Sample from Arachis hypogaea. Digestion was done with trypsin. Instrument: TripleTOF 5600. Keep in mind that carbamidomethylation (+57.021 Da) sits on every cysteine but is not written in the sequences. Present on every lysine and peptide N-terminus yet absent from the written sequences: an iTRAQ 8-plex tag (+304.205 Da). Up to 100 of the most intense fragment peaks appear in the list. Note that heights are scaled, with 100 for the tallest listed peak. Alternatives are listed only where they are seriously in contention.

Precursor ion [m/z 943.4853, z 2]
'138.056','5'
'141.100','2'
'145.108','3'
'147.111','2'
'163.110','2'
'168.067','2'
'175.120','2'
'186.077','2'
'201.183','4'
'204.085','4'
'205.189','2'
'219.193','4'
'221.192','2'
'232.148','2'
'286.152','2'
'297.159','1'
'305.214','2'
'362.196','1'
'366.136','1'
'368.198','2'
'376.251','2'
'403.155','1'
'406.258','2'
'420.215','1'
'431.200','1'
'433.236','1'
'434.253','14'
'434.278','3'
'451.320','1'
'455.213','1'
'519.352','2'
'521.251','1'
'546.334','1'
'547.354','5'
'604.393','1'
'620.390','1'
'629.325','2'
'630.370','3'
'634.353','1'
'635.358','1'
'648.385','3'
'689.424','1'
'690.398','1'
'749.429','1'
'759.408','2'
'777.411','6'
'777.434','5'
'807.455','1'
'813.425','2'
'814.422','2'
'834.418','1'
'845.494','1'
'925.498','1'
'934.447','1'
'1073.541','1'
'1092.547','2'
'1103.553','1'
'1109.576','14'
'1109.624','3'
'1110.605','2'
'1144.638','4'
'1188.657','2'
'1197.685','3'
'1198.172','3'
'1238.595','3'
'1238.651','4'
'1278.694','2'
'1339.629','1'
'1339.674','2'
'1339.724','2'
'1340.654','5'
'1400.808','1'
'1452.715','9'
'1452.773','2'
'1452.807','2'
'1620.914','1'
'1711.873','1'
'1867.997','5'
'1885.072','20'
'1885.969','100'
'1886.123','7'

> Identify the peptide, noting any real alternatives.
ELTEPAQAIYYQR, probability 0.99

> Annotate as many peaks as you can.
m/z 175.120: y1
m/z 286.152: y2-NH3
m/z 297.159: int PAQ
m/z 305.214: intact tag
m/z 368.198: int PAQA
m/z 406.258: a1
m/z 434.253: b1
m/z 519.352: a2
m/z 547.354: b2
m/z 620.390: a3
m/z 629.325: y4
m/z 630.370: b3-H2O
m/z 648.385: b3
m/z 749.429: a4
m/z 759.408: b4-H2O
m/z 777.434: b4
m/z 813.425: y6
m/z 1073.541: b7
m/z 1092.547: y9-NH3
m/z 1109.576: y9
m/z 1144.638: b8
m/z 1238.595: y10
m/z 1339.674: y11
m/z 1452.773: y12
m/z 1711.873: b12